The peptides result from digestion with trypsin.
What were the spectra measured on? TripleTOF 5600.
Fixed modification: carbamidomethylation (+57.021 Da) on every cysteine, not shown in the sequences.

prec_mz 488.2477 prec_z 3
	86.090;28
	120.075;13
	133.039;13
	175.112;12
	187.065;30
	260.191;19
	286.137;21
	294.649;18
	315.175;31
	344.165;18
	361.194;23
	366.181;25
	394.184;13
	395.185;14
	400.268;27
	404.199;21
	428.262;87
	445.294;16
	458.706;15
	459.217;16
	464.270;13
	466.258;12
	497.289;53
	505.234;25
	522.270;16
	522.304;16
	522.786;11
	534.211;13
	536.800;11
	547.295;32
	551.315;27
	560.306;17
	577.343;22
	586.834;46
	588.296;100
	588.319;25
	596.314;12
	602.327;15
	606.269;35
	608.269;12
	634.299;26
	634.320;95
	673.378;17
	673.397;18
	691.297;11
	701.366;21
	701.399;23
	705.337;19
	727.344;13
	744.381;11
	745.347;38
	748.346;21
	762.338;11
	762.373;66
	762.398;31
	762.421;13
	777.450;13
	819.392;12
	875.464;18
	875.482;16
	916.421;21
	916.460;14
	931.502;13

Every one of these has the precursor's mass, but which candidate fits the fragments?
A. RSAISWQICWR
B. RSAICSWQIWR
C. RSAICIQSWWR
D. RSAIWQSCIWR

C; RSAICIQSWWR. Matches among the b and y ions: 6 for A, 6 for B, 10 for C and 4 for D.

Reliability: very high, 99%
Annotation:
588.296: b(5)
634.320: y(4)
428.262: b(4)
762.373: y(5)
745.347: y(5)-NH3
315.175: b(3)
400.268: a(4)
361.194: y(2)
701.366: b(6)
286.137: b(5)-NH3^2+
875.464: y(6)
294.649: b(5)^2+
344.165: y(2)-NH3
673.378: a(6)
916.460: b(8)